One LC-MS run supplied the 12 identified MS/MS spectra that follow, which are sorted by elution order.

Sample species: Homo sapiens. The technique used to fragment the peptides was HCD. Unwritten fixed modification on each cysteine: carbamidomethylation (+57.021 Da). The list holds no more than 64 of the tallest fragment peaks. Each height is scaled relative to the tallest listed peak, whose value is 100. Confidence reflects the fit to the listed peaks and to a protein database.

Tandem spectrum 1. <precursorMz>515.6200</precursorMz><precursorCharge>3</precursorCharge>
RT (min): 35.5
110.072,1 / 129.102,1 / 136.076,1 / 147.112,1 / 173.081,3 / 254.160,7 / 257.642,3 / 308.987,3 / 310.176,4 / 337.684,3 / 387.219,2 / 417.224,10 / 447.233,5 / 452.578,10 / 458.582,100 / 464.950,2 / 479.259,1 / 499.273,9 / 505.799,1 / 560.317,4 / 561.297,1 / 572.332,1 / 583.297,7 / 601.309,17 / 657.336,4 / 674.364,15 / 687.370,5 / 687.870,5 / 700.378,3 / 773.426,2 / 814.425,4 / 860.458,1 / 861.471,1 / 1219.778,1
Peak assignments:
147.112 y1
310.176 y2
447.233 y3
560.317 y4
674.364 y5
337.684 y5^2
773.426 y6
387.219 y6^2
860.458 y7
479.259 y8^2
687.370 y11^2
458.582 y11^3
129.102 y1-H2O
657.336 y5-NH3
417.224 int. RPY
110.072 imm(H)
136.076 imm(Y)
687.870 y11^2+i
Matches: {"(+43.01)-KRPYPSVNIHYK": "90%"}
Error: +7.9 ppm; Share of listed intensity explained: 69%; Cleavages seen: 9 of 11; Taxon: Homo sapiens; Stretches of unproven order: R2-Y4

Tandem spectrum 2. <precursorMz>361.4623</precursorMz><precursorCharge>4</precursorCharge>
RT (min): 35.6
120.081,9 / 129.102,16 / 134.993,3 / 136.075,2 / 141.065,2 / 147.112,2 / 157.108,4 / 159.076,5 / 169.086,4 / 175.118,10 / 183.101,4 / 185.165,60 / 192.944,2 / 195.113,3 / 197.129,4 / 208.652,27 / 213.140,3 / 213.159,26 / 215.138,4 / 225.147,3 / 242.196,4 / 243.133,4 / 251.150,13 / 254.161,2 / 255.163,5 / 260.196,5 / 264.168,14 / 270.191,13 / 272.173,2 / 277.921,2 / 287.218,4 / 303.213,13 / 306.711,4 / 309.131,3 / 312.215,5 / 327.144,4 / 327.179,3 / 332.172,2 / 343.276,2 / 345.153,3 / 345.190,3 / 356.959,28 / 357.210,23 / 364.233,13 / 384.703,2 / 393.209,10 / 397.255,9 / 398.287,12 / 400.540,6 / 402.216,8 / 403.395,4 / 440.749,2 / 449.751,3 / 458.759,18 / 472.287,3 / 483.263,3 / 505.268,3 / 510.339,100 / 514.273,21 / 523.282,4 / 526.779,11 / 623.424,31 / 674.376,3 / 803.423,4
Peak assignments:
175.118 y1
303.213 y2
208.652 y3^2
674.376 y5
803.423 y6
402.216 y6^2
458.759 y7^2
523.282 y8^2
270.191 b2
398.287 b3
264.168 b4^2
449.751 b7^2
514.273 b8^2
157.108 y1-H2O
393.209 y6-H2O^2
255.163 b4-H2O^2
440.749 b7-H2O^2
505.268 b8-H2O^2
242.196 a2
356.959 p-H2O^4
357.210 p-NH3^4
Matches: {"RIKELEEELKR": "99%"}
Error: -3.6 ppm; Share of listed intensity explained: 36%; Cleavages seen: 9 of 10; Taxon: Homo sapiens; Stretches of unproven order: R1-I2

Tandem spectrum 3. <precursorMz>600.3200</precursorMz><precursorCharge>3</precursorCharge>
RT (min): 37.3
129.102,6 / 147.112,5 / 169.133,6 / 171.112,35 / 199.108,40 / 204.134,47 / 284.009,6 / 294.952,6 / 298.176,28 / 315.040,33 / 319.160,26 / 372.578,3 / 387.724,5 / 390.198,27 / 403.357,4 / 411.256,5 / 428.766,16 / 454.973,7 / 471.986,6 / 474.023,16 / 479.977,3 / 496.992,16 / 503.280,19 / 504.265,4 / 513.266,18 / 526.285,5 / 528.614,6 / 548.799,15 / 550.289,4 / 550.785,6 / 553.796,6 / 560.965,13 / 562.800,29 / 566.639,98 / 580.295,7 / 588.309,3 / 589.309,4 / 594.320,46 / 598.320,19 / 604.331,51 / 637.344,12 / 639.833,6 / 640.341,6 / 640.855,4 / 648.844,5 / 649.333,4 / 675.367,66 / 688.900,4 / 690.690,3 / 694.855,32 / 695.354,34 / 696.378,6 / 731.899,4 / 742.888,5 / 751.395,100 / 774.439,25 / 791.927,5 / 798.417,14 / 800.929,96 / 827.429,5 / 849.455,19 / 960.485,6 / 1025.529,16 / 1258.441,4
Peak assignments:
147.112 y1
204.134 y2
319.160 y3
390.198 y4
503.280 y5
604.331 y6
675.367 y7
774.439 y8
387.724 y8^2
637.344 y13^2
694.855 y14^2
751.395 y15^2
800.929 y16^2
849.455 y17^2
566.639 y17^3
199.108 b2
298.176 b3
411.256 b4
526.285 b5
1025.529 b10
513.266 b10^2
562.800 b11^2
598.320 b12^2
648.844 b13^2
798.417 b16^2
129.102 y1-H2O
742.888 y15-NH3^2
791.927 y16-H2O^2
504.265 b10-H2O^2
553.796 b11-H2O^2
589.309 b12-H2O^2
639.833 b13-H2O^2
696.378 b14-H2O^2
731.899 b15-H2O^2
171.112 a2
594.320 p-H2O^3
695.354 y14^2+i
Matches: {"TPVLDKGQGEVATIAN(+0.98)GK": "99%"}
Error: -5.0 ppm; Share of listed intensity explained: 82%; Cleavages seen: 13 of 17; Taxon: Homo sapiens; Stretches of unproven order: K6-E10

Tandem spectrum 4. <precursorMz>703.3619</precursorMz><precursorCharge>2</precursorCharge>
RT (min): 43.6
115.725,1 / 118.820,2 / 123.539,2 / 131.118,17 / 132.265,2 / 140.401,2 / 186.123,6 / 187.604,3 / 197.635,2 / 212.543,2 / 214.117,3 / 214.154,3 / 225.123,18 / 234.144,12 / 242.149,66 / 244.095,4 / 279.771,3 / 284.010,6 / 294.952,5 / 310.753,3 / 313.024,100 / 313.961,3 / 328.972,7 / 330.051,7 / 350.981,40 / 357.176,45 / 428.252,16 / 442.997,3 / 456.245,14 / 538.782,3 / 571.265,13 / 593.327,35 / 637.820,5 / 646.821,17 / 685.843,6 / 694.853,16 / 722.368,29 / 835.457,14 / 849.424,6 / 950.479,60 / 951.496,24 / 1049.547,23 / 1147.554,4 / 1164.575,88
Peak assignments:
234.144 y2
593.327 y5
722.368 y6
835.457 y7
950.479 y8
1049.547 y9
1164.575 y10
646.821 y11^2
242.149 b2
357.176 b3
456.245 b4
571.265 b5
1147.554 y10-NH3
637.820 y11-H2O^2
225.123 b2-NH3
214.154 a2
428.252 a4
694.853 p-NH3^2
Matches: {"LQDVDIEPYVSK": "99%"}
Error: -3.1 ppm; Share of listed intensity explained: 65%; Cleavages seen: 8 of 11; Stretches of unproven order: P8-V10, S11-K12

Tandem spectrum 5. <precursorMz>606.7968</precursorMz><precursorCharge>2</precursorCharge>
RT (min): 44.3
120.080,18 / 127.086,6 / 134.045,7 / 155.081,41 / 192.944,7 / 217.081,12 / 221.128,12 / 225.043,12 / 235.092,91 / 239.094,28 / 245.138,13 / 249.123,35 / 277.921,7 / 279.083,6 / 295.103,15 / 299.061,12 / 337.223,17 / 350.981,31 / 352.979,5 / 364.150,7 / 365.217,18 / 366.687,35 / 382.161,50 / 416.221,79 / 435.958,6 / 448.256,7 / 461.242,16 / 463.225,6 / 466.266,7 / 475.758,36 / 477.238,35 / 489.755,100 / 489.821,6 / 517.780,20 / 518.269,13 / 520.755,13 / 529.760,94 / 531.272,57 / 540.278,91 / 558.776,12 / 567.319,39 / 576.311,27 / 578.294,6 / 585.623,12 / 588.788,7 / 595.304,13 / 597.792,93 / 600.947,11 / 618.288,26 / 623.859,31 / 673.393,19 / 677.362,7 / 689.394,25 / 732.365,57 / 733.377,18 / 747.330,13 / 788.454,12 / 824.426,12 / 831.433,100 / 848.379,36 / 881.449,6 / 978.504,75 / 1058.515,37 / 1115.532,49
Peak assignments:
134.045 y1
235.092 y2
382.161 y3
618.288 y5
747.330 y6
848.379 y7
1058.515 y9
529.760 y9^2
1115.532 y10
155.081 b2
365.217 b4
466.266 b5
595.304 b6
732.365 b7
366.687 b7^2
831.433 b8
416.221 b8^2
978.504 b9
489.755 b9^2
540.278 b10^2
217.081 y2-H2O
364.150 y3-H2O
520.755 y9-H2O^2
448.256 b5-H2O
531.272 b10-H2O^2
127.086 a2
337.223 a4
597.792 p-H2O^2
221.128 int. FT-CO
249.123 int. FT
578.294 int. PLTEH
677.362 int. PLTEHV
120.080 imm(F)
Matches: {"PGPLTEHVFTD": "99%"}
Error: -2.6 ppm; Share of listed intensity explained: 72%; Cleavages seen: 9 of 10; Taxon: Homo sapiens; Stretches of unproven order: P3-L4

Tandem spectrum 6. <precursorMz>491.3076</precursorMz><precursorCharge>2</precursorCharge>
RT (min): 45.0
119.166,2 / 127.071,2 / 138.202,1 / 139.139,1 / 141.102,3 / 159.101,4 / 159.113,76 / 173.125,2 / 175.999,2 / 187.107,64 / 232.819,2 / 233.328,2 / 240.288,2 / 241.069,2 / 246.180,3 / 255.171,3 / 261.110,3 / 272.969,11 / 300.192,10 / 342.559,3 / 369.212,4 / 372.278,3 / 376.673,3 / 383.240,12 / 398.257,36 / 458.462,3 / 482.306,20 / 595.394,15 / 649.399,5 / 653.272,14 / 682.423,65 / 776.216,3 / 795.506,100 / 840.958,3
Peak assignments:
246.180 y2
383.240 y3
482.306 y4
595.394 y5
682.423 y6
795.506 y7
398.257 y7^2
187.107 b2
300.192 b3
369.212 b4-H2O
159.113 a2
Matches: {"SVLSLVHVK": "99%"}
Error: -1.2 ppm; Share of listed intensity explained: 84%; Cleavages seen: 6 of 8; Taxon: Homo sapiens; Stretches of unproven order: S1-V2, V8-K9

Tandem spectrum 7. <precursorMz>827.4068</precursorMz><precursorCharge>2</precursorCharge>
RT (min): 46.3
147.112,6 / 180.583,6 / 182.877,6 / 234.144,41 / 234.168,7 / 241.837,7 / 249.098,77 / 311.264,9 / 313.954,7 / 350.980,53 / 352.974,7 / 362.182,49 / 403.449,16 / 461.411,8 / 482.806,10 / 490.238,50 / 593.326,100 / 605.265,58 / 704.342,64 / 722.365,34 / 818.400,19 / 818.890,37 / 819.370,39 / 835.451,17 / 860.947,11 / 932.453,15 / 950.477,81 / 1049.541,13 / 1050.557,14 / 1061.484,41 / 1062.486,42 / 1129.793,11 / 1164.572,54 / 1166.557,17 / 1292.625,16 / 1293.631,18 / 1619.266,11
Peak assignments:
147.112 y1
234.144 y2
593.326 y5
722.365 y6
835.451 y7
950.477 y8
1049.541 y9
1164.572 y10
1292.625 y11
249.098 b2
362.182 b3
490.238 b4
605.265 b5
932.453 b8
1061.484 b9
818.400 p-H2O^2
818.890 p-NH3^2
1062.486 b9+i
1293.631 y11+i
Matches: {"(-17.03)-QHLQDVDIEPYVSK": "99%"}
Error: -3.4 ppm; Share of listed intensity explained: 72%; Cleavages seen: 10 of 13; Stretches of unproven order: Q1-H2, P10-V12

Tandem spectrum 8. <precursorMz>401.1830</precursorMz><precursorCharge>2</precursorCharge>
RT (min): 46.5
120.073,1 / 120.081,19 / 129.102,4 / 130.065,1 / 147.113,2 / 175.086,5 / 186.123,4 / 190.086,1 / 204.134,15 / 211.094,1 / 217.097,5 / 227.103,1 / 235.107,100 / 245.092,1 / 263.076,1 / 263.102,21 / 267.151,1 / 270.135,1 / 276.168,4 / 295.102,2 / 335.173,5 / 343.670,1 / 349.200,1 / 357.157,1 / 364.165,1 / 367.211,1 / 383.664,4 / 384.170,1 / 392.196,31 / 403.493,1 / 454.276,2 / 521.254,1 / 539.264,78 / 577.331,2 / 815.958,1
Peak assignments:
147.113 y1
204.134 y2
335.173 y3
392.196 y4
539.264 y5
270.135 y5^2
343.670 y6^2
263.102 b2
129.102 y1-H2O
186.123 y2-H2O
245.092 b2-H2O
235.107 a2
120.081 imm(F)
Matches: {"DFFGMGK": "99%"}
Error: -1.6 ppm; Share of listed intensity explained: 87%; Cleavages seen: 6 of 6; Taxon: Homo sapiens; Stretches of unproven order: none

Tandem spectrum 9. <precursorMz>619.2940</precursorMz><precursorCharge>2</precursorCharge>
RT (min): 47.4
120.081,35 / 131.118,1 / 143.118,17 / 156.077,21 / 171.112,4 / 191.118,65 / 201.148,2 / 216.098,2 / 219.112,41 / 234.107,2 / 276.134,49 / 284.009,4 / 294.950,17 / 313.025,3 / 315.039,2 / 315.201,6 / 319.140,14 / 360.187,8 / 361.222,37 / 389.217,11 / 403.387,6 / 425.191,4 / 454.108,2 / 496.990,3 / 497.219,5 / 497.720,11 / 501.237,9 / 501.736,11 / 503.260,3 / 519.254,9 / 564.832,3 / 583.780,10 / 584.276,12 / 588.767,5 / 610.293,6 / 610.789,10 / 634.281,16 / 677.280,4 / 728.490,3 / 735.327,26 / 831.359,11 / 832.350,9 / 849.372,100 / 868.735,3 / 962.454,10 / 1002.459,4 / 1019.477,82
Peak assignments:
156.077 y1
319.140 y2
519.254 y4
634.281 y5
735.327 y6
849.372 y7
425.191 y7^2
962.454 y8
1019.477 y9
583.780 y10^2
219.112 b2
276.134 b3
389.217 b4
503.260 b5
831.359 y7-H2O
832.350 y7-NH3
1002.459 y9-NH3
191.118 a2
361.222 a4
610.293 p-H2O^2
143.118 int. GI-CO
171.112 int. GI
216.098 int. NT
120.081 imm(F)
Matches: {"AFGINTDSLYH": "99%"}
Error: -3.3 ppm; Share of listed intensity explained: 82%; Cleavages seen: 9 of 10; Taxon: Homo sapiens; Stretches of unproven order: S8-L9

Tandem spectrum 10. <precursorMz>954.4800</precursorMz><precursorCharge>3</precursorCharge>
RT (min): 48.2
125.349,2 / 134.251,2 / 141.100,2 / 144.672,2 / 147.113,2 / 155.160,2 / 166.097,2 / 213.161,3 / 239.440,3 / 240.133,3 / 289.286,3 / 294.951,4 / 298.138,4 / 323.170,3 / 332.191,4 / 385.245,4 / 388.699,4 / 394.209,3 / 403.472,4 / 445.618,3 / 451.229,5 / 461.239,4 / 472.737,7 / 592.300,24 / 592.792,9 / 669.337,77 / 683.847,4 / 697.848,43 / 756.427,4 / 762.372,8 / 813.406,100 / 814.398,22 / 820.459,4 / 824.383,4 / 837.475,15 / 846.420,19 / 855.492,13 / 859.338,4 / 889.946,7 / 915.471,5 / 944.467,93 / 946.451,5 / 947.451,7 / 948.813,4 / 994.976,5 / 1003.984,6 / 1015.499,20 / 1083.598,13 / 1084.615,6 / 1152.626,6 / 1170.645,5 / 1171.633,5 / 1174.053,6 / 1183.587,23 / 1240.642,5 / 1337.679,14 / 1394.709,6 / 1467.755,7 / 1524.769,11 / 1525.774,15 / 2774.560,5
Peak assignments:
147.113 y1
332.191 y3
461.239 y4
388.699 y7^2
944.467 y9
472.737 y9^2
1015.499 y10
1183.587 y12
592.300 y12^2
1337.679 y14
669.337 y14^2
1394.709 y15
697.848 y15^2
762.372 y16^2
846.420 y18^2
889.946 y19^2
947.451 y20^2
1003.984 y21^2
213.161 b2
385.245 b4
756.427 b8
855.492 b9
1083.598 b11
1170.645 b12
1467.755 b15
1524.769 b16
994.976 y21-H2O^2
1174.053 y25-NH3^2
837.475 b9-H2O
1152.626 b12-H2O
948.813 p-NH3^3
240.133 int. PAA
298.138 int. PAE
323.170 int. PGPA
394.209 int. PGPAA
1525.774 b16+i
Matches: {"VLATLNGSVLDSPAEGPGPAAPASEVEGQK": "90%"}
Error: -9.5 ppm; Share of listed intensity explained: 70%; Cleavages seen: 17 of 29; Taxon: Homo sapiens; Stretches of unproven order: V1-L2, A3-T4, L5-S8, P13-A14, P17-G18, P19-A20, P22-A23, S24-V26, G28-Q29

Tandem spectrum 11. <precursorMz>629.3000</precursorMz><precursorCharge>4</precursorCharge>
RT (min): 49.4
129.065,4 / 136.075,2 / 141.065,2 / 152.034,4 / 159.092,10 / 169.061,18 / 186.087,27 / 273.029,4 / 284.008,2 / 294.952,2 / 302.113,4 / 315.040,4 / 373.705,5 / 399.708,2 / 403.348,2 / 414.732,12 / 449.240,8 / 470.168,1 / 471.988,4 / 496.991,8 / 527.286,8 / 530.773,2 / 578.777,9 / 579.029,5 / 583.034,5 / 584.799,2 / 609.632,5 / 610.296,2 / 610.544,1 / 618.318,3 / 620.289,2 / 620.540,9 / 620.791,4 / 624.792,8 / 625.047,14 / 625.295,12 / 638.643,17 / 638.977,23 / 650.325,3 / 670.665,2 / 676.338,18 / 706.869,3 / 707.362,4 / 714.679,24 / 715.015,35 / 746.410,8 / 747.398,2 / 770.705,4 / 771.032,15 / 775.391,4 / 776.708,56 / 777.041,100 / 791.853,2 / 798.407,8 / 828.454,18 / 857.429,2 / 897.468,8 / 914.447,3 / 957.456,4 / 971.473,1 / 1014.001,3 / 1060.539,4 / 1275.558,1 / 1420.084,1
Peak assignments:
746.410 y6
373.705 y6^2
527.286 y9^2
584.799 y10^2
650.325 y11^2
706.869 y12^2
775.391 y13^2
609.632 y15^3
957.456 y16^2
638.643 y16^3
1014.001 y17^2
676.338 y17^3
714.679 y18^3
776.708 y19^3
186.087 b2
169.061 b2-NH3
470.168 b4-NH3
624.792 p-NH3^4
136.075 imm(Y)
159.092 imm(W)
625.047 p-NH3^4+i
625.295 p-NH3^4+2i
638.977 y16^3+i
715.015 y18^3+i
777.041 y19^3+i
Matches: {"GQWDLSNYHLMDLGHPHHSIR via the M+1 peak": "85%", "GQWDLSN(+0.98)YHLMDLGHPHHSIR": "5%"}
Share of listed intensity explained: 70%; Cleavages seen: 11 of 20; Taxon: Homo sapiens; Stretches of unproven order: G1-Q2, N7-Y8, L13-H15, P16-R21

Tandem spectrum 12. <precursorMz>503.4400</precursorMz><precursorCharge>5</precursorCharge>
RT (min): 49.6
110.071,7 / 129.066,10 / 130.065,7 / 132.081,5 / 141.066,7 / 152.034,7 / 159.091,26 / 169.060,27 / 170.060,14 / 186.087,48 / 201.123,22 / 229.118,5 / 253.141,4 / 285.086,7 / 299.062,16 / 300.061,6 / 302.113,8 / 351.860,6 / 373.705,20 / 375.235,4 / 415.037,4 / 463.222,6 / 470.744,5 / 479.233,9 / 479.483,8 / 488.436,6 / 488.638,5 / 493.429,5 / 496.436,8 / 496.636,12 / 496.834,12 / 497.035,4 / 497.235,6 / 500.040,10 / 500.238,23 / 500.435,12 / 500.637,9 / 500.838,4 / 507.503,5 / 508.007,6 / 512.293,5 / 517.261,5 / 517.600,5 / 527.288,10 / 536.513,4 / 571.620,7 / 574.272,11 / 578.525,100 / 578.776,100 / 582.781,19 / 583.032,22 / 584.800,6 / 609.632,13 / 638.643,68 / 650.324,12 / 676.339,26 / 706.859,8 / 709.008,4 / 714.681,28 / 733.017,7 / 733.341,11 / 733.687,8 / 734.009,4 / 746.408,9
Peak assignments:
375.235 y3
512.293 y4
746.408 y6
373.705 y6^2
470.744 y8^2
527.288 y9^2
351.860 y9^3
584.800 y10^2
650.324 y11^2
706.859 y12^2
517.261 y13^3
571.620 y14^3
609.632 y15^3
638.643 y16^3
676.339 y17^3
714.681 y18^3
186.087 b2
169.060 b2-NH3
500.040 p-NH3^5
110.071 imm(H)
159.091 imm(W)
500.238 p-NH3^5+i
500.435 p-NH3^5+2i
500.637 p-NH3^5+3i
517.600 y13^3+i
Matches: {"GQWDLSNYHLMDLGHPHHSIR": "99%"}
Error: -7.2 ppm; Share of listed intensity explained: 44%; Cleavages seen: 15 of 20; Taxon: Homo sapiens; Stretches of unproven order: G1-Q2, G14-H15, P16-H17, S19-R21